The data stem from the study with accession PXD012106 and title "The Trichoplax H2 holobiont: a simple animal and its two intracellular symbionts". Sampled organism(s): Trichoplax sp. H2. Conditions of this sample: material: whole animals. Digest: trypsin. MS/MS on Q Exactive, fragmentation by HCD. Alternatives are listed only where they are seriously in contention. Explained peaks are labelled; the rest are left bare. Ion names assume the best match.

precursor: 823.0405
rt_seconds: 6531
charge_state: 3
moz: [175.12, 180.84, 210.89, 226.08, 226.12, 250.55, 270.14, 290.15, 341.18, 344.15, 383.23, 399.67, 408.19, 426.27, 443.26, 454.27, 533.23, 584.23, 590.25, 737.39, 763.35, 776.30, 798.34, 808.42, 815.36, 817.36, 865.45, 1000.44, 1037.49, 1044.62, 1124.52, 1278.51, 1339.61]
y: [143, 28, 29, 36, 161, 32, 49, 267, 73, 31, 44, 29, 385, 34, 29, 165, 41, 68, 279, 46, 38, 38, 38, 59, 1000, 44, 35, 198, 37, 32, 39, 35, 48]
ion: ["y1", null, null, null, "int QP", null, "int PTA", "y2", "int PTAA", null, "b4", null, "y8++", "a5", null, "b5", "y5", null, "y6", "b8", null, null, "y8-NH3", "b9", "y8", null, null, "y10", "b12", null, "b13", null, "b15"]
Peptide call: LPTAAPDAAGGDSTNQGQPQGGADDR
Assignment confidence: 0.99
PTMs: none; Calculated monoisotopic mass: 2466.1007 Da; Precursor error: -0.4 ppm; Cleavages seen: 13 of 25; From protein: vesicle-fusing ATPase (TRIADDRAFT_58897, B3S3Z3); Position in protein: 792-817; Observed mass: 2466.100 Da